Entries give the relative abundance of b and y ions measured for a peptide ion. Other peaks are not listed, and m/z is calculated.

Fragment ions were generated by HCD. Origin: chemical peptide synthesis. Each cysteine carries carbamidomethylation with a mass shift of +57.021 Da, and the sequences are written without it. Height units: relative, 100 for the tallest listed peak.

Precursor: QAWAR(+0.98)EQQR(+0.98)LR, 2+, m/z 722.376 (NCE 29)
175.119	29	y1
200.103	35	b2
288.203	26	y2
386.182	40	b3
445.288	17	y3
457.219	16	b4
494.270	5	y7++
529.789	3	y8++
573.347	30	y4
614.305	25	b5
622.828	15	y9++
701.405	57	y5
830.448	100	y6
987.533	34	y7
1058.570	44	y8
1244.649	26	y9
1315.687	1	y10

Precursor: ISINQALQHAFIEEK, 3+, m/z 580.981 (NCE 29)
147.113	9	y1
201.123	36	b2
276.155	19	y2
405.198	10	y3
428.250	1	b4
437.227	4	y7++
503.277	2	b9++
518.282	7	y4
557.798	6	y9++
593.317	17	y10++
627.346	3	b6
657.346	13	y11++
665.350	9	y5
714.367	73	y12++
736.388	14	y6
770.910	53	y13++
814.426	100	y14++
873.446	18	y7
1001.505	13	y8
1114.589	15	y9
1185.626	10	y10
1223.653	2	b11
1313.685	1	y11
1427.728	2	y12

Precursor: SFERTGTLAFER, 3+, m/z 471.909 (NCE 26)
175.119	6	y1
226.119	3	y3++
235.108	8	b2
261.637	5	y4++
304.162	9	y2
318.179	4	y5++
390.188	4	b7++
446.730	2	b8++
451.230	45	y3
520.251	2	b4
522.267	64	y4
525.788	9	y9++
590.309	100	y10++
621.299	1	b5
635.351	14	y5
663.844	15	y11++
678.321	5	b6
736.399	2	y6
779.368	27	b7
793.420	1	y7
892.452	10	b8
894.468	2	y8
963.489	2	b9

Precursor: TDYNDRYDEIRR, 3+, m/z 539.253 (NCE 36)
166.114	2	y2++
175.119	78	y1
217.082	30	b2
222.656	100	y3++
287.177	84	y4++
331.220	3	y2
344.690	2	y5++
380.145	2	b3
426.222	12	y6++
444.304	5	y3
504.273	16	y7++
561.786	3	y8++
573.347	9	y4
609.215	1	b5
618.808	10	y9++
688.374	1	y5
700.339	23	y10++
721.321	3	b11++
757.853	12	y11++
765.316	2	b6
928.380	2	b7
1043.406	17	b8
1172.449	7	b9

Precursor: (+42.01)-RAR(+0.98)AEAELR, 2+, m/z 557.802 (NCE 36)
175.119	59	y1
199.119	17	b1
288.203	100	y2
417.246	4	y3
488.283	22	y4
617.325	15	y5
627.321	9	b5
688.362	37	y6
698.358	4	b6
827.401	35	b7
916.485	3	y8

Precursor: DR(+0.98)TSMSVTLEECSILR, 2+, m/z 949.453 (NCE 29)
175.119	9	y1
273.119	22	b2
288.203	11	y2
374.167	19	b3
401.287	3	y3
461.199	3	b4
488.319	5	y4
648.350	19	y5
777.392	27	y6
906.435	50	y7
1019.519	34	y8
1120.567	100	y9
1219.635	29	y10
1306.667	63	y11
1437.708	17	y12
1524.740	21	y13
1625.787	20	y14

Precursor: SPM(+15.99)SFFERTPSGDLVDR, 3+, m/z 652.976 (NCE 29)
175.119	15	y1
185.092	14	b2
332.127	4	b3
389.214	1	y3
419.159	7	b4
429.719	8	y8++
499.724	2	b8++
502.298	14	y4
550.247	9	b9++
558.294	13	y10++
566.228	4	b5
617.325	1	y5
622.815	21	y11++
674.347	7	y6
696.349	60	y12++
713.296	1	b6
728.314	1	b13++
761.379	9	y7
769.884	42	y13++
813.400	100	y14++
858.432	19	y8
886.917	59	y15++
935.444	2	y16++
959.479	2	y9
1099.488	2	b9

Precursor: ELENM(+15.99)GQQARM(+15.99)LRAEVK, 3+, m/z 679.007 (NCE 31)
147.113	22	y1
243.134	34	b2
246.181	50	y2
372.177	5	b3
486.219	2	b4
509.795	4	y8++
545.313	11	y9++
609.343	17	y10++
633.255	2	b5
701.883	90	y12++
775.401	34	y13++
830.898	3	b14++
832.422	89	y14++
895.420	26	b15++
896.943	100	y15++
944.954	6	b16++
953.485	6	y16++

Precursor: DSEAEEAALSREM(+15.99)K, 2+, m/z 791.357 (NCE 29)
294.148	23	y2
332.109	64	b3
403.146	65	b4
532.189	27	b5
590.287	30	y10++
625.806	76	y11++
661.231	28	b6
666.324	80	y5
690.327	32	y12++
733.843	64	y13++
779.408	78	y6
803.305	34	b8
850.445	67	y7
921.482	100	y8
1050.525	86	y9
1179.567	73	y10
1288.565	26	b12